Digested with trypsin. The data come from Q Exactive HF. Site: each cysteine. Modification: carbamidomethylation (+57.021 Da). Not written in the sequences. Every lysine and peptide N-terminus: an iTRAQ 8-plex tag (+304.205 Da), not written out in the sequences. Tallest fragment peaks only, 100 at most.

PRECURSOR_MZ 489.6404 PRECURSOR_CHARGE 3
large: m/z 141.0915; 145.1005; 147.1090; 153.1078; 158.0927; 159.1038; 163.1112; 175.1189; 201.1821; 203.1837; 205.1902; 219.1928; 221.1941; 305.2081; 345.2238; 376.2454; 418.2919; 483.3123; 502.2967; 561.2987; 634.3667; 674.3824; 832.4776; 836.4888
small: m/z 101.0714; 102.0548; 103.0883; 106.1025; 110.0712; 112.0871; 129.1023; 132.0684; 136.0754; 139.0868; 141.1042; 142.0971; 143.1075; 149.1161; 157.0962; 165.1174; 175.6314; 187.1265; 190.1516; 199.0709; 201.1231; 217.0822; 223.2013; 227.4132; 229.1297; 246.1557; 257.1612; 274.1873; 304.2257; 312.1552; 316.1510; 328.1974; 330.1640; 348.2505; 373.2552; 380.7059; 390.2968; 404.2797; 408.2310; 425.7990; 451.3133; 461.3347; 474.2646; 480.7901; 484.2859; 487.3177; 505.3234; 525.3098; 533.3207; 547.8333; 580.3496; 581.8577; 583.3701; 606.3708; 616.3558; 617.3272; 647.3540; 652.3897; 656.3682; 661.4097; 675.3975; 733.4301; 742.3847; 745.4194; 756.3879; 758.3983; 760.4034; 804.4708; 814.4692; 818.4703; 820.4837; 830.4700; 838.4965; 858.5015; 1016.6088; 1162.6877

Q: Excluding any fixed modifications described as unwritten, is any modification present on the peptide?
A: No, none.

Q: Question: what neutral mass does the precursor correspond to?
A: That works out to 1465.899 Da: (m/z − 1.00728) × 3.

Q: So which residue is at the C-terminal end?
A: R = arginine.

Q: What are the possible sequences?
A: LKDEVVR, 99%

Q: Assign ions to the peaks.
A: y1 = 175.1189, b1 = 418.2919, y4 = 502.2967, y1-NH3 = 158.0927, b3^2 = 483.3123, b4^2 = 547.8333, imm. R-NH3 = 112.0871, imm. E = 102.0548, y5 = 617.3272, y3 = 373.2552, a1 = 390.2968, y2-NH3 = 257.1612, y6^2 = 525.3098, b2^2 = 425.7990, y4-H2O = 484.2859, y2 = 274.1873

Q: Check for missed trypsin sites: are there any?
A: Total missed: 1 (after K2).

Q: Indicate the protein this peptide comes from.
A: Structural maintenance of chromosomes protein (SMC1A, A0A452DY79), residues 167 to 173.

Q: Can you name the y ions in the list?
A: y1, y2, y3, y4, y5 and y6.